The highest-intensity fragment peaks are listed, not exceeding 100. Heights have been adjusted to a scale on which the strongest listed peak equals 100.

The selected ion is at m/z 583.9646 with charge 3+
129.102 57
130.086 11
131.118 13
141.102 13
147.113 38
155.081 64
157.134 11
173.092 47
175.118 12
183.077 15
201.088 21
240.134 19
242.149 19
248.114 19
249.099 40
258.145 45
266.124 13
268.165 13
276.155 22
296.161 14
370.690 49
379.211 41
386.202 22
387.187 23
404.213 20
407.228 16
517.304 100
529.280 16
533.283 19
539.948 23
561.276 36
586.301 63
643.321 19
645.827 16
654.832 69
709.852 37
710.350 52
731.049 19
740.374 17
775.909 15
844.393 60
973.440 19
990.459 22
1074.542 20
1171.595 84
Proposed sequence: EAIQHPADEK[GG]LQEK
Posterior probability: 99%
Chemical formula: C74H120N22O27; Calculated mass: 1748.8693 Da; Intensity explained: 70%; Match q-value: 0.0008; Source protein: CYFIP-related Rac1 interactor B (Cyrib, Q921M7); Precursor neutral mass: 1748.872 Da; Residues the ladder does not order: E1-A2, I3-Q4, A7-K10
Assignments:
* 147.113 = y1
* 276.155 = y2
* 404.213 = y3
* 517.304 = y4
* 1074.542 = y8
* 1171.595 = y9
* 586.301 = y9++
* 654.832 = y10++
* 201.088 = b2
* 129.102 = y1-H2O
* 130.086 = y1-NH3
* 258.145 = y2-H2O
* 386.202 = y3-H2O
* 387.187 = y3-NH3
* 645.827 = y10-H2O++
* 709.852 = y11-H2O++
* 710.350 = y11-NH3++
* 183.077 = b2-H2O
* 296.161 = b3-H2O
* 561.276 = b5-H2O
* 844.393 = b8-H2O
* 973.440 = b9-H2O
* 173.092 = a2
* 242.149 = internal-IQ
* 266.124 = internal-QH
* 379.211 = internal-IQH

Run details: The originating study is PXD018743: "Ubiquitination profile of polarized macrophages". Material from Mus musculus was analysed. Recorded for this sample: material: macrophages; treatment: vehicle (PBS); extract: K-ε-GG ubiquitin remnant peptide enrichment. Digestion was done with trypsin. Measured on Q Exactive (HCD).